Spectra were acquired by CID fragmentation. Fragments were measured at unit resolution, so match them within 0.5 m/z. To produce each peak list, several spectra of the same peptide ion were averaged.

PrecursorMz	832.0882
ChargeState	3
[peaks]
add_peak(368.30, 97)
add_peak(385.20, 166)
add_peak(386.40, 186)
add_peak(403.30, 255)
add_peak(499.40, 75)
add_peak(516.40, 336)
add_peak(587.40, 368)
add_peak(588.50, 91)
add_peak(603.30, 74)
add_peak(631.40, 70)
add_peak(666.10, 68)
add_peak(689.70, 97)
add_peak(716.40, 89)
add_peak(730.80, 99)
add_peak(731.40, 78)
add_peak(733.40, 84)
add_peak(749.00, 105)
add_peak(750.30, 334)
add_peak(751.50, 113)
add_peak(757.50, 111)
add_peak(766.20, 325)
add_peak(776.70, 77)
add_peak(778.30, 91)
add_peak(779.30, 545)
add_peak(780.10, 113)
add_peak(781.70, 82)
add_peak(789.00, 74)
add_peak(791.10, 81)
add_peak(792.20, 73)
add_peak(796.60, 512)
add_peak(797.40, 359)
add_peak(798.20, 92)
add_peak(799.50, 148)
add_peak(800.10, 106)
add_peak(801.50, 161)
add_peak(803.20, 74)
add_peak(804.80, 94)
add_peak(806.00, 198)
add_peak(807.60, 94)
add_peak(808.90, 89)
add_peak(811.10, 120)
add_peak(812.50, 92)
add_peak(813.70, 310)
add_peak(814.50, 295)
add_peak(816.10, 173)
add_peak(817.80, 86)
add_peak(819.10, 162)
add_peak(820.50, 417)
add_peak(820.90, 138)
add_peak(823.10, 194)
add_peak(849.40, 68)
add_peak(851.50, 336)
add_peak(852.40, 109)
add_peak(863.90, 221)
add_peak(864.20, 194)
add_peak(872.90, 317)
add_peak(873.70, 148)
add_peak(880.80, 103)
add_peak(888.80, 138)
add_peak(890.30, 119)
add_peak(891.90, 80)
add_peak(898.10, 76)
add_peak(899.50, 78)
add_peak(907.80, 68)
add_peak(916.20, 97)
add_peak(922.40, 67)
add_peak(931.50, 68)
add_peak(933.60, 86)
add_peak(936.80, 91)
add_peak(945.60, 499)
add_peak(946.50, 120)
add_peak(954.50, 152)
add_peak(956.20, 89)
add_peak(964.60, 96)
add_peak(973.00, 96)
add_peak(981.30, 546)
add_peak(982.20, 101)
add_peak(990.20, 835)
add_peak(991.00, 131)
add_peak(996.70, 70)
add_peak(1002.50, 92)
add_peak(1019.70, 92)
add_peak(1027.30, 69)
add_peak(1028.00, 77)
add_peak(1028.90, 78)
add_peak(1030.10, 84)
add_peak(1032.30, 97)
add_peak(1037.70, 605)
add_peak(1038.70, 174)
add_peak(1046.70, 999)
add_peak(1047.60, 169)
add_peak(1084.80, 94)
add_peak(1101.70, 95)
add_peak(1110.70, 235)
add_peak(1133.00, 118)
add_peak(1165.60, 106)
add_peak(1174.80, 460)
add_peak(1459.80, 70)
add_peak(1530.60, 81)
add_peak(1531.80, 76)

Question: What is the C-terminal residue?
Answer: It is lysine (K).

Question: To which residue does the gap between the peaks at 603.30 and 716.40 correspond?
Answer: The interval measures 113.10 and matches leucine or isoleucine (L/I), residue mass 113.08.

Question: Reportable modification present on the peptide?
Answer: Negative.

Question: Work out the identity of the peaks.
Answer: y3 at 403.30, y4-NH3 at 499.40, y4 at 516.40, y5 at 587.40, y5 isotope at 588.50, b4 at 603.30, b11^2 at 666.10, b5 at 716.40, y6-NH3 at 733.40, y6 at 750.30, b13^2 at 766.20, a6 at 801.50, y7 at 851.50, y7 isotope at 852.40, b15-H2O^2 at 864.20, b15^2 at 872.90, y16^2 at 890.30, b7-NH3 at 899.50, b16^2 at 954.50, y8 at 964.60, b17^2 at 990.20, y18^2 at 1028.00, b18-H2O^2 at 1037.70, b18^2 at 1046.70, b19-H2O^2 at 1101.70, b19^2 at 1110.70, b20^2 at 1174.80, b12 at 1459.80

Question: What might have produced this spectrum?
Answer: FYEYLLSGNKDEALTYALQQK
Confidence in the match: confident

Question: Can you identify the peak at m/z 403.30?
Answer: Peak at m/z 403.30, assigned y3: the last 3 residues (QQK), charge 1+.

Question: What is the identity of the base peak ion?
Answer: Identity of m/z 1046.70: b18^2 - the first 18 residues (FYEYLLSGNKDEALTYAL), charge 2+.

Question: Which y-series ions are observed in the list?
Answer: y3, y4, y5, y6, y7, y8, y16 and y18.

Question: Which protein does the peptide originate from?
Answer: COPII coat assembly protein sec16 (sec16, O14029), residues 1265 to 1285.